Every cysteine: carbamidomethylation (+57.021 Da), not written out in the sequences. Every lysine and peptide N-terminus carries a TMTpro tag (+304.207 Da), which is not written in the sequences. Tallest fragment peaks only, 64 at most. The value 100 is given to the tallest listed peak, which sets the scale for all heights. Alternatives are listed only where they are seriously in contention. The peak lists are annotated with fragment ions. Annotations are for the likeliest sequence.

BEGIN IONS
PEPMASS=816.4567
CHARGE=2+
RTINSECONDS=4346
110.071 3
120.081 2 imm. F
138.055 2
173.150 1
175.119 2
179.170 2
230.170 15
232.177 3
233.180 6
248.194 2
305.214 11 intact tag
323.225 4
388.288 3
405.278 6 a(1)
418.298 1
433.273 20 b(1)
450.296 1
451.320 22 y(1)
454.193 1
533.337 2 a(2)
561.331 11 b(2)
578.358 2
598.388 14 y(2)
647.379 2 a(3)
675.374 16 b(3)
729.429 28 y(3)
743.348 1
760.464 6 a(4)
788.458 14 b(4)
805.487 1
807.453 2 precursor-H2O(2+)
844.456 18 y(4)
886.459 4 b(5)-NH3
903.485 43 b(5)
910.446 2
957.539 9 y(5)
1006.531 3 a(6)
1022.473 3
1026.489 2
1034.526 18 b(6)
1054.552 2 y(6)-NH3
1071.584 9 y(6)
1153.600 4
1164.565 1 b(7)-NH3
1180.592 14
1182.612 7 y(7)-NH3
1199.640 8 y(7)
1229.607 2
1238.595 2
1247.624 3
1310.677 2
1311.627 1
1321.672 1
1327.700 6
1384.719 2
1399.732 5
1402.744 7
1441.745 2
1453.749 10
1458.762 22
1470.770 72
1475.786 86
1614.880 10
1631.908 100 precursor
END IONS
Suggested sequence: QQNLDMFK (confident)
PTMs: only the fixed ones
Calculated mass: 1630.8998 Da
Mass error: -0.6 ppm
Explained intensity: 55%
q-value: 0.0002
Precursor neutral mass: 1630.899 Da

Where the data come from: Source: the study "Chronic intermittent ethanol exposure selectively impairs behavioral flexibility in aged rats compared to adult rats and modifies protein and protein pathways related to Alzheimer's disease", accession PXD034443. Taxon: Rattus norvegicus. Proteins were proteolysed with trypsin. The mass spectrometer was Q Exactive HF.